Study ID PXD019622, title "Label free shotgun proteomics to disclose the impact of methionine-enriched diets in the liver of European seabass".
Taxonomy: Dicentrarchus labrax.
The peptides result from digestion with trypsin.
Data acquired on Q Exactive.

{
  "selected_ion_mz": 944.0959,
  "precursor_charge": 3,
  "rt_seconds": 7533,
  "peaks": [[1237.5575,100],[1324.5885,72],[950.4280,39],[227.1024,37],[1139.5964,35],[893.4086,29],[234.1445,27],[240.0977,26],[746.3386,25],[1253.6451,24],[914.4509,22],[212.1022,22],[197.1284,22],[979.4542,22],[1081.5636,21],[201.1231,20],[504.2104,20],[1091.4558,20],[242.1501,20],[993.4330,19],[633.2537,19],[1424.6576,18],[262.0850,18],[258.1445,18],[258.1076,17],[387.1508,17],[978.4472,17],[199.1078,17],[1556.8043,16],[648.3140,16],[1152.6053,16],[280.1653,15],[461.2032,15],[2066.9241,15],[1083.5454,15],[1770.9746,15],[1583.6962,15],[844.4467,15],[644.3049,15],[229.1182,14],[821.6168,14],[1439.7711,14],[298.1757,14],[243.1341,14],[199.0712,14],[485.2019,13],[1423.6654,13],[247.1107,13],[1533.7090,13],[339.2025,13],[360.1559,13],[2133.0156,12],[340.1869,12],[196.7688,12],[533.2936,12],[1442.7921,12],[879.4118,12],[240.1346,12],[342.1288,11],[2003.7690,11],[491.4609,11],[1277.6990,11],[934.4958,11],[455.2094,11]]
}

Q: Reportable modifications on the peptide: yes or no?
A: The answer is yes: oxidation on M2 and carbamidomethylation on C12.

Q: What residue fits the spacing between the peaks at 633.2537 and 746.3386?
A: Gap of 113.0849 observed, consistent with residue mass 113.0841 for leucine or isoleucine (L/I).

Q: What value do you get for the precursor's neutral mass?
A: 2829.266 Da, where the mass equals 3 times (m/z − 1.00728).

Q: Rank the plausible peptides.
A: VM[Oxidation]QEEIFGPVTC[Carbamidomethyl]VSPFDTEDEAVSK (high, 99%)

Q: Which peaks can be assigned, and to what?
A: 234.1445 y_2; 247.1107 b_2; 258.1445 y_5-H2O^2; 280.1653 int PVT-H2O; 298.1757 int PVT; 360.1559 int PFD; 387.1508 int QEE; 461.2032 int PFDT; 504.2104 b_4; 533.2936 y_5; 633.2537 b_5; 644.3049 int PVTC[Carbamidomethyl]VS; 648.3140 y_6; 746.3386 b_6; 893.4086 b_7; 950.4280 b_8; 993.4330 y_9; 1237.5575 y_11; 1324.5885 y_12; 1423.6654 y_13; 1424.6576 y_13 M+1; 1583.6962 y_14; 2066.9241 y_19-H2O

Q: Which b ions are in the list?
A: b2, b4, b5, b6, b7 and b8.

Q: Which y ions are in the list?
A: y2, y5, y6, y9, y11, y12, y13 and y14.

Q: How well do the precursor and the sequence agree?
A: Calculated m/z 944.0981 implies an error of -2.3 ppm.